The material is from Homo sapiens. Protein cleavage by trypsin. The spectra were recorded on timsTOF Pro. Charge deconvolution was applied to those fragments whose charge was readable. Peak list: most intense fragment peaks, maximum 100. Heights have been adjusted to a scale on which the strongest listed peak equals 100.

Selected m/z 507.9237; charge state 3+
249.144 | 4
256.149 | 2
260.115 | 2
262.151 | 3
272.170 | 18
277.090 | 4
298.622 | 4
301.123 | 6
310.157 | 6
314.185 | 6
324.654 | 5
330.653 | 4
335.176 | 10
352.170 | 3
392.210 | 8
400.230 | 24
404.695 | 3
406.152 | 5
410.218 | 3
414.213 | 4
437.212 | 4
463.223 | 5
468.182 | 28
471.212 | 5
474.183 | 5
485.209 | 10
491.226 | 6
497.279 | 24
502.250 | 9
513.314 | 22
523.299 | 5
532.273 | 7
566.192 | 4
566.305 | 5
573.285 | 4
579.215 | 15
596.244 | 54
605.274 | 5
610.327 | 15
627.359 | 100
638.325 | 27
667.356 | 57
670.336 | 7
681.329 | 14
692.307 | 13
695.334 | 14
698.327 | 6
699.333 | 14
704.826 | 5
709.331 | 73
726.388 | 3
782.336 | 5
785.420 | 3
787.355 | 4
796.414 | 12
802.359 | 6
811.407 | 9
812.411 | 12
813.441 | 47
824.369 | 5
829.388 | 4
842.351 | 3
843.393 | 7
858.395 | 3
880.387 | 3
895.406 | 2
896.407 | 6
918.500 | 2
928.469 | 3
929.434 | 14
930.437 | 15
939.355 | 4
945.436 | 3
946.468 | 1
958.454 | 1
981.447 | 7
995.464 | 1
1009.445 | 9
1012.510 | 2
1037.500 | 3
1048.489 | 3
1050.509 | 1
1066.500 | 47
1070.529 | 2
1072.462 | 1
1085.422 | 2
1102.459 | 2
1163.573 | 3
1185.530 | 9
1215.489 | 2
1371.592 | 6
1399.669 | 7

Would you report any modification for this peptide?
No, there is none to report.

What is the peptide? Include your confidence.
NSHEQLWNIQPR
Confidence: firm, 99%

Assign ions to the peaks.
  272.170 y2
  298.622 b5²⁺
  314.185 y5²⁺
  400.230 y3
  414.213 internal LWN
  468.182 b4
  502.250 precursor-NH3³⁺
  513.314 y4
  579.215 b5-NH3
  596.244 b5
  610.327 y5-NH3
  627.359 y5
  681.329 a6
  692.307 b6-NH3
  709.331 b6
  796.414 y6-NH3
  813.441 y6
  895.406 b7
  981.447 a8
  1009.445 b8

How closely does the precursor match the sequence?
Referenced to the computed m/z of 507.9234, the error is +0.6 ppm.

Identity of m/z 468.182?
m/z 468.182 represents b4, namely the first 4 residues (NSHE), charge 1+.